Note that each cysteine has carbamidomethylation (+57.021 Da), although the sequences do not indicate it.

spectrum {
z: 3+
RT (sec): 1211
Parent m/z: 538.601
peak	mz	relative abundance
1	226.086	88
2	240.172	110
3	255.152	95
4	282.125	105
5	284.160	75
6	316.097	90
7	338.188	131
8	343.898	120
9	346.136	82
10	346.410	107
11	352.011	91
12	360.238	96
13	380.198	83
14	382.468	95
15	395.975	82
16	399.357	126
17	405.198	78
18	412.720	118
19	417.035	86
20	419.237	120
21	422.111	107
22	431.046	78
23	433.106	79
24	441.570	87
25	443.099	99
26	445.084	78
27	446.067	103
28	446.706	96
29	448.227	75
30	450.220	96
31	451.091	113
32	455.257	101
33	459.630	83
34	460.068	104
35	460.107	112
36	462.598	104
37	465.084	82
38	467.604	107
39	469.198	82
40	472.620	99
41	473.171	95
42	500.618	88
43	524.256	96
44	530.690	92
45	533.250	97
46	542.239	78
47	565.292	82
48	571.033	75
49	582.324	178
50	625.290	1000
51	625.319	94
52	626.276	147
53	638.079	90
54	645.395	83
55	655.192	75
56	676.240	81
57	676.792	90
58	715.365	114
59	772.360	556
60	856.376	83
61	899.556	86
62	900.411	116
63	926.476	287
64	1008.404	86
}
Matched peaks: {"y2": 338.188, "b6-H2O": 582.324, "y5": 625.290, "y6": 772.360, "y7": 900.411}
Ranked matches:
1) VSQATLNQFSAEYR (prob. 90%)
Elemental formula: C70H108N20O24
Protein match: TonB-dependent receptor (CCNA_00210, A0A0H3C4Q2)
Position in protein: 459-472
Stretches of unproven order: V1-N7, S10-E12, Y13-R14

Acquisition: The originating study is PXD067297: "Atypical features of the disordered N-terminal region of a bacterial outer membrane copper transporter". Taxonomy: Caulobacter vibrioides NA1000. Recorded for this sample: strain: NA1000; medium: PYE. Protease for the digest: trypsin. Instrument = timsTOF Pro.